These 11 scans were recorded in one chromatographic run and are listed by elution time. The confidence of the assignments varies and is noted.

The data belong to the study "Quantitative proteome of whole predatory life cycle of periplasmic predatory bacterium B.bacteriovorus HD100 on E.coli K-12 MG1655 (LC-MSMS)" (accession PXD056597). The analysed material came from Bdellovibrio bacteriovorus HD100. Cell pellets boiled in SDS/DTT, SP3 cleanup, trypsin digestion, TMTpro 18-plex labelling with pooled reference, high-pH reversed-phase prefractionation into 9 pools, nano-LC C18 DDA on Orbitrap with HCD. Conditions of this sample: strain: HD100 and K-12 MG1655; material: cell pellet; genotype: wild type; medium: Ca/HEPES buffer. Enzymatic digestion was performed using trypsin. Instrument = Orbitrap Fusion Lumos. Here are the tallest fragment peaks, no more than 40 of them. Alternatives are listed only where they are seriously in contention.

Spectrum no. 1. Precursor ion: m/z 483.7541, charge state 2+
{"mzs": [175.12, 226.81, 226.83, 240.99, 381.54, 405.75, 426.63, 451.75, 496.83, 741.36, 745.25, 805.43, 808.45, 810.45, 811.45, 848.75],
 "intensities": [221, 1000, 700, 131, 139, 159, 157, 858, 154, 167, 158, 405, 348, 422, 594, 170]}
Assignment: not identified

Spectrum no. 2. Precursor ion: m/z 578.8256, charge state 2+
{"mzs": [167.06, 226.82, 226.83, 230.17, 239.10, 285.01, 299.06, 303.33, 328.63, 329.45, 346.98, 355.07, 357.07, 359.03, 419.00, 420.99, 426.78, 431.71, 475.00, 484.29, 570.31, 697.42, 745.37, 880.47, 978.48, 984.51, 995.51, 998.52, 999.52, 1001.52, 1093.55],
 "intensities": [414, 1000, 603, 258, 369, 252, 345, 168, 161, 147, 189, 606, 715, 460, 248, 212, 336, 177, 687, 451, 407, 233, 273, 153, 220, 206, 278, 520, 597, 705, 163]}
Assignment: not identified

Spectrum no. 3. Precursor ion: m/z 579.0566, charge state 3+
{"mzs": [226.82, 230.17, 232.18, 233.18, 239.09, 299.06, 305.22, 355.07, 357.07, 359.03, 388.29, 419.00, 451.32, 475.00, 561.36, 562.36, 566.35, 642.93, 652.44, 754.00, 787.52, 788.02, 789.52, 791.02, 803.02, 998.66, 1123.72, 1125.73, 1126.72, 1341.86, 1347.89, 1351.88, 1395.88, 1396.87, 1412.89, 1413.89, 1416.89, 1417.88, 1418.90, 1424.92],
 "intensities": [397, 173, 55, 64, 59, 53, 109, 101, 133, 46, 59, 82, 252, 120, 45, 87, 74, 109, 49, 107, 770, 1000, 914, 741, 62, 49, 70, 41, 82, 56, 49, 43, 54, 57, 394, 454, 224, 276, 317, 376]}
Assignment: none found

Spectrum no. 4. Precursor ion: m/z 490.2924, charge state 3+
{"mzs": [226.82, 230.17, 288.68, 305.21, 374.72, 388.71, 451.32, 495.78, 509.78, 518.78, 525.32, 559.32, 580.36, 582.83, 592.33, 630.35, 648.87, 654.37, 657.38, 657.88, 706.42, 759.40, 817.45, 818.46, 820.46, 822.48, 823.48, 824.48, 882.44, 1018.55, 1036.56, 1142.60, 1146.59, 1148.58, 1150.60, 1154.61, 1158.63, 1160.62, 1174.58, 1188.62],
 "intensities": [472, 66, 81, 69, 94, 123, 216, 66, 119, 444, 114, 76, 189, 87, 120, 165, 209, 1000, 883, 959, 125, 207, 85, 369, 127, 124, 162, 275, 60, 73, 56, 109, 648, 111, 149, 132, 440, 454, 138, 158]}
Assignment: [+304.2071]-DRAELEK[+304.2071]
Posterior probability: 95%
Monoisotopic mass: 1467.8542 Da; Share of listed intensity explained: 15%
Fragment ions:
m/z 451.32: y1+
m/z 580.36: y2+
m/z 525.32: y6++
m/z 288.68: b2++
m/z 388.71: b4++
m/z 1018.55: b6+
m/z 509.78: b6++
m/z 559.32: b2-NH3+
m/z 630.35: b3-NH3+
m/z 759.40: b4-NH3+
m/z 305.21: tag ion

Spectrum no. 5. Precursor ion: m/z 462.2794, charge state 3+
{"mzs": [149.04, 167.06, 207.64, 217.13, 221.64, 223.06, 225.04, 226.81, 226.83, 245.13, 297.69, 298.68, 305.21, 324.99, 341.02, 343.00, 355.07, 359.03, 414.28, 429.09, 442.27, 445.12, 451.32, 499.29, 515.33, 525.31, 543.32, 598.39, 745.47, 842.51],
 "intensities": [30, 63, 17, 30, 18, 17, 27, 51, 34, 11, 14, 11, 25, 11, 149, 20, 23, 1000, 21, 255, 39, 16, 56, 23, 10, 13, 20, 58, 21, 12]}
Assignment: no reliable match

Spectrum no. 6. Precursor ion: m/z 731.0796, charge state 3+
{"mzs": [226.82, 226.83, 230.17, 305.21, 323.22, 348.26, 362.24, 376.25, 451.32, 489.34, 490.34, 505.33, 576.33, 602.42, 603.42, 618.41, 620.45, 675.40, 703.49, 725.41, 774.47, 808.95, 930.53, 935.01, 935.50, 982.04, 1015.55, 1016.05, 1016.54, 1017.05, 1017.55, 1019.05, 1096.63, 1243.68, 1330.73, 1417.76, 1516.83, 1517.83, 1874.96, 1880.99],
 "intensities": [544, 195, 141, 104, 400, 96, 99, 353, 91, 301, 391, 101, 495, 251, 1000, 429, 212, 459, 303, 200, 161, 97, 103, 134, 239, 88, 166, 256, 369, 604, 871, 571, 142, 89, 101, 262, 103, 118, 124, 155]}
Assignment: no reliable match

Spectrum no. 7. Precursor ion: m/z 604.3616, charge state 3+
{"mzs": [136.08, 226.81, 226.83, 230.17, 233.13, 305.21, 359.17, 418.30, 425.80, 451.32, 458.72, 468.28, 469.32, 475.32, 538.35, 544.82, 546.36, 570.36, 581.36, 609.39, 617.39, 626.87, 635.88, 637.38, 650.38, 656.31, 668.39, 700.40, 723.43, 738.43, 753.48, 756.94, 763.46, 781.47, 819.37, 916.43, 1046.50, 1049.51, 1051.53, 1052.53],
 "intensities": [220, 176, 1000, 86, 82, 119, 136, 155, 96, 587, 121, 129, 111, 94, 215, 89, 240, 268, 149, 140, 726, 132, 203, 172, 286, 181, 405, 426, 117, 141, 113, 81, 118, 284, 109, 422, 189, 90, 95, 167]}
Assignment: [+304.2071]-GLAAPFNLNASK[+304.2071]
Posterior probability: 90%
Monoisotopic mass: 1810.0598 Da; Share of listed intensity explained: 27%
Fragment ions:
m/z 451.32: y1+
m/z 538.35: y2+
m/z 609.39: y3+
m/z 723.43: y4+
m/z 475.32: b2+
m/z 546.36: b3+
m/z 617.39: b4+
m/z 359.17: PFN internal
m/z 305.21: tag ion
Probably mixed in: [+304.2071]-YLSLLPYTDRHQ (3+), giving b2+ 581.36, y5+ 656.31, b3+ 668.39, b4+ 781.47, y6+ 819.37, y7+ 916.43

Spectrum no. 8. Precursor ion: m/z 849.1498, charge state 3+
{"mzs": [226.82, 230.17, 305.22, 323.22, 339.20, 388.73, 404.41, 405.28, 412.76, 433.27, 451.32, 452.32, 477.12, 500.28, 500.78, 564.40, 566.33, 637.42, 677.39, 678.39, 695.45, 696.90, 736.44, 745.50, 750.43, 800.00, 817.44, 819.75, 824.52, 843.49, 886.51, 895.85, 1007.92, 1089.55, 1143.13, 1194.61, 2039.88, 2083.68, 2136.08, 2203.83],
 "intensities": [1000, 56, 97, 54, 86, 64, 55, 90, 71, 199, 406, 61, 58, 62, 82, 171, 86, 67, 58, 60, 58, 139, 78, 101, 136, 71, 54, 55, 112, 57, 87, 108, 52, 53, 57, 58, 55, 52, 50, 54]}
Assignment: no confident match

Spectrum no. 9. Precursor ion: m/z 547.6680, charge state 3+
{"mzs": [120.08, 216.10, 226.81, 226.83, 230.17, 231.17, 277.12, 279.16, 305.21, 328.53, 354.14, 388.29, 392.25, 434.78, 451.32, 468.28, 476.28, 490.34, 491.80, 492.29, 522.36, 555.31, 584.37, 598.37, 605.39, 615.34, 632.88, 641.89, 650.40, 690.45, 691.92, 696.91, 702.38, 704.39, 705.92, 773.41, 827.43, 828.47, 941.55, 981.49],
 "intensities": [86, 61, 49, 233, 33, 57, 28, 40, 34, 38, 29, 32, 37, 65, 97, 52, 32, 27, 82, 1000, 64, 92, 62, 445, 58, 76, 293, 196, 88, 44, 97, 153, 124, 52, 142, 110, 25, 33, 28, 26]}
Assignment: [+304.2071]-MK[+304.2071]DLVSQLV
Posterior probability: 70%
Fragment ions:
m/z 231.17: y2+
m/z 434.78: b2++
m/z 492.29: b3++
m/z 598.37: b5++
m/z 641.89: b6++
m/z 705.92: b7++
m/z 632.88: b6-H2O++
m/z 696.91: b7-H2O++
m/z 216.10: SQ internal
m/z 305.21: tag ion

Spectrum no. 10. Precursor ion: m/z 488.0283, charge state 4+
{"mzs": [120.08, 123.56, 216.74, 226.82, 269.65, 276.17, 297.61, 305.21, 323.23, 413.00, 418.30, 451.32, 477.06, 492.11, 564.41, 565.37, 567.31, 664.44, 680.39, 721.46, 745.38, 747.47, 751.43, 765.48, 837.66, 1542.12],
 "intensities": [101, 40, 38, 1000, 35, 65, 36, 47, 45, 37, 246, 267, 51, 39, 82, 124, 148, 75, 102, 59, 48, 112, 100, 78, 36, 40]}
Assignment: unidentified

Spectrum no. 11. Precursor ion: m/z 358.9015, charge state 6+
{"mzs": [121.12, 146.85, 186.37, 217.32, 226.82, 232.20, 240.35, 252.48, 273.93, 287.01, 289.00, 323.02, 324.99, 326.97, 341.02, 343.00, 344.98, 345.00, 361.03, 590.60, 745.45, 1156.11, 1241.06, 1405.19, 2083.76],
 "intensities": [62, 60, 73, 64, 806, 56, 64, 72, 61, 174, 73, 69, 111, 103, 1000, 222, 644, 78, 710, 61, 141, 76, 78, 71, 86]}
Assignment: no peptide assigned